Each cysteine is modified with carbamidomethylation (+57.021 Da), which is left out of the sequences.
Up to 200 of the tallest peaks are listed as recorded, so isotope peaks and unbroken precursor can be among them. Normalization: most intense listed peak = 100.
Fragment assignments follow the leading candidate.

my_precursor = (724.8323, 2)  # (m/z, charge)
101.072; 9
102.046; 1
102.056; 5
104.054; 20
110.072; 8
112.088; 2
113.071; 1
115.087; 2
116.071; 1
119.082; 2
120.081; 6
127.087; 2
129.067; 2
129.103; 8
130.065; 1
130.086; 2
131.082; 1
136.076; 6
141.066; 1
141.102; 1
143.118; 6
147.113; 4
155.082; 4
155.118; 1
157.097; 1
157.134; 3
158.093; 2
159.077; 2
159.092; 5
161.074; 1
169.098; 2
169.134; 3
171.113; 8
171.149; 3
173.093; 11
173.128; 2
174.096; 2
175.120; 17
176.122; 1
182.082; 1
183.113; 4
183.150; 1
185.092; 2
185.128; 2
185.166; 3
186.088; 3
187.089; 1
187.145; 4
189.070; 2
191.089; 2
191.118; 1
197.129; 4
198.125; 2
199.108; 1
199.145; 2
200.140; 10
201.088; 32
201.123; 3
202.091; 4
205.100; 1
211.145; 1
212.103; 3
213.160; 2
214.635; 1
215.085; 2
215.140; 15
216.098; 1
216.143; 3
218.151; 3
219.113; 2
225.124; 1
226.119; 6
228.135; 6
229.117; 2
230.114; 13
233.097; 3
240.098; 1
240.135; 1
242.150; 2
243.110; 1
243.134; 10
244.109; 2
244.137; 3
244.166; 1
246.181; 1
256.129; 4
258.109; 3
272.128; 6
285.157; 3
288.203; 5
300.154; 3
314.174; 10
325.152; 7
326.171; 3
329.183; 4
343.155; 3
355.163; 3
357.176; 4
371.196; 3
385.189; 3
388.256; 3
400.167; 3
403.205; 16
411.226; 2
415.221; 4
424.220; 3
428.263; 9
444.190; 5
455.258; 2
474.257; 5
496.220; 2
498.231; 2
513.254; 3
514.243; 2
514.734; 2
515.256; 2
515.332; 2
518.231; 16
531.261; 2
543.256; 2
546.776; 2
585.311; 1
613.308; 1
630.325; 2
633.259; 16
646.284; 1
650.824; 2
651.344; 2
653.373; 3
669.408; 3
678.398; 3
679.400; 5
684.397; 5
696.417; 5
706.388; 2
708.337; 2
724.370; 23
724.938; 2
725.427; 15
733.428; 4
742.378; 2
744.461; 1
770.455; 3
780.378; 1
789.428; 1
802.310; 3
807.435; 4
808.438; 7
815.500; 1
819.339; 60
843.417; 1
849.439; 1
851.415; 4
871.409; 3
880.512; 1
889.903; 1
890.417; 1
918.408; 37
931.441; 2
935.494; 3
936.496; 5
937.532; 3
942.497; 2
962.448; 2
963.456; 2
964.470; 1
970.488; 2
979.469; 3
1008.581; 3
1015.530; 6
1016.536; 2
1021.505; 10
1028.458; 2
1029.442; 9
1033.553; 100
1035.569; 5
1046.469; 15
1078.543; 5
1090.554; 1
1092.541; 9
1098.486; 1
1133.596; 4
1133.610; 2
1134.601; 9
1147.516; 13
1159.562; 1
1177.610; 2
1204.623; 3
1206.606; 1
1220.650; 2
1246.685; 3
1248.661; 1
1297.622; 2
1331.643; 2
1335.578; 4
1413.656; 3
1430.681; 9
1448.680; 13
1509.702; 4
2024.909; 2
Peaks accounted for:
175.120 → y1
518.231 → y4
633.259 → y5
819.339 → y6
918.408 → y7
1147.516 → y9
1335.578 → y11
171.113 → b2
403.205 → b4
531.261 → b5
630.325 → b6
931.441 → b8
1046.469 → b9
158.093 → y1-NH3
802.310 → y6-NH3
514.734 → y8-H2O++
385.189 → b4-H2O
513.254 → b5-H2O
613.308 → b6-NH3
1028.458 → b9-H2O
1029.442 → b9-NH3
143.118 → a2
329.183 → int(TQV)
101.072 → imm Q
104.054 → imm M
112.088 → imm R-NH3
159.092 → imm W
176.122 → y1 M+1
Proposed peptide: LGMTQVWDDNNR
Reliability: 99%
Mods: none
Calculated mass: 1447.6514 Da
Cleavages seen: 10 of 11

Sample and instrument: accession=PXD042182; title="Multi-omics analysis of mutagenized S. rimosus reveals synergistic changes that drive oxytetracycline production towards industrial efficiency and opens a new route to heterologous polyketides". Source organism: Streptomyces rimosus subsp. rimosus. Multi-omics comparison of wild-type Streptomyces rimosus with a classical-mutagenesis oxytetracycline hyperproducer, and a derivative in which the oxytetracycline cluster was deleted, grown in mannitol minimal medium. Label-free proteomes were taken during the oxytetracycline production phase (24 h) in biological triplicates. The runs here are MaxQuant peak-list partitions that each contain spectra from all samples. Sample details: material: cells. Peptides were generated by digestion with trypsin. Mass spectrometer: Q Exactive HF. Where isotope peaks gave a fragment's charge, it was converted to its singly charged m/z.